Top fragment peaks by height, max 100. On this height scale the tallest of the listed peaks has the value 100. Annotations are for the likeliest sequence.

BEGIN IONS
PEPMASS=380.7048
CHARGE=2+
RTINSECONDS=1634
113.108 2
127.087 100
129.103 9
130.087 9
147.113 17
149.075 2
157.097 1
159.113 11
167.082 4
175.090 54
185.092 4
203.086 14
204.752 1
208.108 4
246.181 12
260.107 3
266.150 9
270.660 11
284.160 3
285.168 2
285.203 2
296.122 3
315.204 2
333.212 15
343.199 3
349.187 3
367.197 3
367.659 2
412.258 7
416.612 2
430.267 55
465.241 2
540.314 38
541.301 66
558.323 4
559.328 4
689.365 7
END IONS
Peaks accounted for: 129.103 = y1-H2O, 130.087 = y1-NH3, 147.113 = y1, 157.097 = internal PS-CO, 167.082 = internal PS-H2O, 175.090 = a2, 185.092 = internal PS, 203.086 = b2, 246.181 = y2, 260.107 = internal MQ, 266.150 = internal PSV-H2O, 270.660 = y5-H2O^2, 284.160 = internal PSV, 315.204 = y3-H2O, 333.212 = y3, 412.258 = y4-H2O, 430.267 = y4, 540.314 = y5-H2O, 541.301 = y5-NH3, 558.323 = y5, 689.365 = y6
Candidate: AMQPSVK (confident, 99%)
Modified residues: none; Calculated mass: 759.3949 Da; Precursor error: +0.2 ppm; Organism: Homo sapiens; Observed mass: 759.395 Da; Order taken from the database: none

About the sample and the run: The sample was obtained from Homo sapiens. Fragmentation method: HCD.